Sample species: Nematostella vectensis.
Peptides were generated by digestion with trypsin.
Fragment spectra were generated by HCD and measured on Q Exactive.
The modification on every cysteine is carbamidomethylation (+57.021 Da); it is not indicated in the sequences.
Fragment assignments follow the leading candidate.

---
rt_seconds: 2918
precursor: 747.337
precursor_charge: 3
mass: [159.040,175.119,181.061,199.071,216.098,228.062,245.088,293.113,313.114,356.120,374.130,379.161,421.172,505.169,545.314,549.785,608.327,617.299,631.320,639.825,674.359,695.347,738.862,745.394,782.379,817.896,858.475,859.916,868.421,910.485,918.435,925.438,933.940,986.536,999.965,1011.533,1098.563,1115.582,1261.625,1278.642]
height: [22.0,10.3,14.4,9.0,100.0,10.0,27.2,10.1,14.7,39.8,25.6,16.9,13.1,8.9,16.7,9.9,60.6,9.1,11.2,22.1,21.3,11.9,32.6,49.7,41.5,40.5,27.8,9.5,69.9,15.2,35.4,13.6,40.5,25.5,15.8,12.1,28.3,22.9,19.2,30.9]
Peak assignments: 175.119: y1 +R, 608.327: y5, 910.485: y8 +SSK, 1011.533: y9 +T, 1098.563: y10 +S, 549.785: y10^2, 1261.625: y11 +Y, 631.320: y11^2, 695.347: y12^2 +Q, 738.862: y13^2 +S, 782.379: y14^2 +S, 817.896: y15^2 +A, 868.421: y16^2 +T, 933.940: y17^2 +M, 159.040: b1 +[+43.0058]-D, 374.130: b3 +SQ, 505.169: b4 +M, 228.062: b2-H2O, 356.120: b3-H2O, 216.098: internal-SQ, 379.161: internal-SQY
Top candidate: [+43.0058]-DSQMTASSQYSTSSKPQHAR
How sure: fairly high
Other possibilities: -
Mods: carbamylation on the N-terminus; Share of listed intensity explained: 62%; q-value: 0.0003; Observed mass: 2238.989 Da